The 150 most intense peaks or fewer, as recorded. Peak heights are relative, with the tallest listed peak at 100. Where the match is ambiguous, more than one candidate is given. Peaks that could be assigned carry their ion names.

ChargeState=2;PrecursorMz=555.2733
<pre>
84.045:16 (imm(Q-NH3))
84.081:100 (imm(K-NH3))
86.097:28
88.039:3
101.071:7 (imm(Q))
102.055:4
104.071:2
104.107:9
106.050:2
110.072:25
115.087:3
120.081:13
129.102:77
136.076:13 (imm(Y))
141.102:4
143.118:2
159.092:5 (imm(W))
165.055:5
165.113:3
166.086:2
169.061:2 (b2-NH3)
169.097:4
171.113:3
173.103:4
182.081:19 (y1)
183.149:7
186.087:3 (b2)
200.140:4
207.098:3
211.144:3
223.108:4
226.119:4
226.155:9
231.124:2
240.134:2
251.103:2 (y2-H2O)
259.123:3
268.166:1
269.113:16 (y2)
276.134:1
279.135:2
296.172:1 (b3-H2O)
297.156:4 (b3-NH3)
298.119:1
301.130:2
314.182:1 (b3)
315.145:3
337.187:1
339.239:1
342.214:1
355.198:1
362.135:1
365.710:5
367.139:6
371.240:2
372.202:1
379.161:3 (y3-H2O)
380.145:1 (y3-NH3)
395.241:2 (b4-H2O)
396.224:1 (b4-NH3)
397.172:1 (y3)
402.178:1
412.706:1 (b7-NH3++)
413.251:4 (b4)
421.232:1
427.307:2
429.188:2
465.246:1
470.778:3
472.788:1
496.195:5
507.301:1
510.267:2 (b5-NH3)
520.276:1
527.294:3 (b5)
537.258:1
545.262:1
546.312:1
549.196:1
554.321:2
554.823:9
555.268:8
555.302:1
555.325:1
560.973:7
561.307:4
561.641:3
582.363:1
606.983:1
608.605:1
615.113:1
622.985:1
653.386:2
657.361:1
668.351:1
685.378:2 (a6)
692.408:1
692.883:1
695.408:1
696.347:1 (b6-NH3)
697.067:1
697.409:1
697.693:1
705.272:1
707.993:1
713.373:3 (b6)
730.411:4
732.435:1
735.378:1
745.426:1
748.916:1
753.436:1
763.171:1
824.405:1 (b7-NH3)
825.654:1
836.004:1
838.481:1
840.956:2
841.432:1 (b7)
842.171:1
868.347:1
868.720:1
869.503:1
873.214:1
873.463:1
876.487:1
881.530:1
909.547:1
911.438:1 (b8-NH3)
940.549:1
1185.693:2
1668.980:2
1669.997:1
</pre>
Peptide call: ANKVNWQSY
Confidence in the match: 99%
PTMs: none
Calculated monoisotopic mass: 1108.5302 Da
Precursor error: +1.7 ppm
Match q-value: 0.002
From protein: V-type proton ATPase subunit H (ATP6V1H, Q9UI12)
Location: 28-36
Measured neutral mass: 1108.532 Da
Probably co-isolated: AVPLPLHRAH (2+), giving b2 171.113, b3 268.166, y4 520.276, y6 730.411, y8 940.549

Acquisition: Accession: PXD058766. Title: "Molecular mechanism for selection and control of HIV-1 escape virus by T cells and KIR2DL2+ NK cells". Species listed for the study: Homo sapiens and Human immunodeficiency virus 1. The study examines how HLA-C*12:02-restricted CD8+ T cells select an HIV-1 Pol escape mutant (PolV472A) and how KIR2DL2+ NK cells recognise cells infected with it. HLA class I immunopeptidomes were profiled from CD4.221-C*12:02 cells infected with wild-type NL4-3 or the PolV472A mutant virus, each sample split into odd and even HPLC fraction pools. Sample details: strain: CD4.221-C*12:02; material: B lymphoblastoid cells; treatment: HIV-1 NL4-3 PolV472A infection; genotype: virus Pol V472A mutant; time: 3 days post infection; extract: HLA class I peptides (W6/32 immunoprecipitation); fraction: even fraction pool. No protease was added before measurement. Analysis was carried out on Q Exactive HF.